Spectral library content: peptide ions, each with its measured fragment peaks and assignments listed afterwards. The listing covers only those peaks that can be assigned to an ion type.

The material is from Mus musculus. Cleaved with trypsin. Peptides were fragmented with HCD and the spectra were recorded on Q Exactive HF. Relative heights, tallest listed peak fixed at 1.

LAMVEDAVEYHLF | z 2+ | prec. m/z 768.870
picco 1221.56: 0.093 [y10]
picco 1122.50: 0.270 [y9]
picco 993.46: 0.181 [y8]
picco 878.44: 0.100 [y7]
picco 579.29: 0.170 [y4]
picco 430.17: 0.181 [int. EYH]
picco 416.23: 0.342 [y3]
picco 414.21: 0.167 [int. YHL]
picco 316.17: 0.347 [b3]
picco 185.13: 1.000 [b2]
picco 157.13: 0.460 [a2]
picco 136.08: 0.318 [imm Y]
picco 120.08: 0.365 [imm F]
Confidence: almost certain, 99%

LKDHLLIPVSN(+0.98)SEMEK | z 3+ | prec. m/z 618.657
picco 1021.45: 0.421 [y9]
picco 924.39: 0.210 [y8]
picco 833.52: 0.282 [b7]
picco 825.32: 1.000 [y7]
picco 738.30: 0.268 [y6]
picco 720.43: 0.499 [b6]
picco 623.27: 0.341 [y5]
picco 607.36: 0.262 [b5]
picco 511.22: 0.150 [y9 2+]
picco 479.26: 0.160 [int. DHLL]
picco 407.19: 0.186 [y3]
picco 366.17: 0.198 [int. DHL]
picco 360.72: 0.152 [b6 2+]
picco 258.14: 0.173 [y2-H2O]
picco 147.11: 0.787 [y1]
picco 130.09: 0.454 [y1-NH3]
picco 129.10: 0.917 [y1-H2O]
Confidence: almost certain, 98%

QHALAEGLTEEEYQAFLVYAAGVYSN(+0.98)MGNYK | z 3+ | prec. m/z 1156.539
picco 1438.61: 0.251 [y13]
picco 1308.60: 0.216 [b12]
picco 1291.58: 0.125 [b12-NH3]
picco 1275.56: 0.343 [y12]
picco 1204.54: 0.513 [y11]
picco 1133.48: 0.599 [y10]
picco 1076.46: 0.106 [y9]
picco 977.40: 0.599 [y8]
picco 835.89: 0.310 [b15 2+]
picco 827.37: 0.132 [b15-NH3 2+]
picco 820.43: 0.094 [b8]
picco 814.33: 0.435 [y7]
picco 800.36: 0.245 [b14 2+]
picco 736.34: 0.096 [b13 2+]
picco 727.30: 0.503 [y6]
picco 612.28: 0.747 [y5]
picco 521.28: 0.088 [b5]
picco 481.24: 0.484 [y4]
picco 310.18: 0.118 [y2]
picco 292.13: 0.312 [int. YQ]
picco 259.09: 0.088 [int. EE]
picco 249.10: 0.080 [b2-NH3]
picco 231.10: 0.117 [int. TE]
picco 219.11: 0.082 [int. AF]
picco 215.14: 0.123 [int. LT]
picco 147.11: 0.249 [y1]
picco 136.08: 1.000 [imm Y]
picco 130.09: 0.084 [y1-NH3]
picco 129.10: 0.221 [y1-H2O]
picco 120.08: 0.518 [imm F]
Confidence: almost certain, 99%

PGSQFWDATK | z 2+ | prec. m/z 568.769
picco 1039.48: 0.309 [y9]
picco 982.46: 0.097 [y8]
picco 767.37: 0.107 [y6]
picco 620.30: 0.217 [y5]
picco 434.22: 0.102 [y4]
picco 370.17: 0.084 [b4]
picco 319.20: 0.266 [y3]
picco 248.16: 0.097 [y2]
picco 242.11: 0.208 [b3]
picco 230.15: 0.080 [y2-H2O]
picco 159.09: 0.226 [imm W]
picco 155.08: 0.379 [b2]
picco 147.11: 0.840 [y1]
picco 130.09: 0.621 [y1-NH3]
picco 129.10: 1.000 [y1-H2O]
picco 127.09: 0.229 [a2]
picco 120.08: 0.796 [imm F]
Confidence: almost certain, 99%